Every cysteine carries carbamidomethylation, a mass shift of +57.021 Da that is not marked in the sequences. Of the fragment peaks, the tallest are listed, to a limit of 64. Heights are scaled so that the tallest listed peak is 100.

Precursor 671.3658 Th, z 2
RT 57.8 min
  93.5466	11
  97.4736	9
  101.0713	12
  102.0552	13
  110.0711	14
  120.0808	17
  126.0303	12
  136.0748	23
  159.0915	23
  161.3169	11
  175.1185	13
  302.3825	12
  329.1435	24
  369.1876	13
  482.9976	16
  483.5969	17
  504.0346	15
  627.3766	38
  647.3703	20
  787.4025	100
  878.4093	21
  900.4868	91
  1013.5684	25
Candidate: AEQLLCPEIIR
Confidence: 0.99
Modifications: only the fixed ones
Mass error: +3.6 ppm
Explained intensity: 57%
Precursor neutral mass: 1340.717 Da
Order not shown by the fragments: A1-Q3, P7-I10
Peak assignments:
  93.5466	11 (none)
  97.4736	9 (none)
  101.0713	12 (imm. Q)
  102.0552	13 (imm. E)
  110.0711	14 (none)
  120.0808	17 (none)
  126.0303	12 (none)
  136.0748	23 (none)
  159.0915	23 (none)
  161.3169	11 (none)
  175.1185	13 (y1)
  302.3825	12 (none)
  329.1435	24 (b3)
  369.1876	13 (none)
  482.9976	16 (none)
  483.5969	17 (none)
  504.0346	15 (none)
  627.3766	38 (y5)
  647.3703	20 (none)
  787.4025	100 (y6)
  878.4093	21 (none)
  900.4868	91 (y7)
  1013.5684	25 (y8)

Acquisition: Biological source: Paramecium tetraurelia. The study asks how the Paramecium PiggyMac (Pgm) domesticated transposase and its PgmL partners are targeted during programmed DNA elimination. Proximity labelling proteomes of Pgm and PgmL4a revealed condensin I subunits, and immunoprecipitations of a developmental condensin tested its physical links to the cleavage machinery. Proteins were proteolysed with trypsin. The data come from timsTOF Pro 2.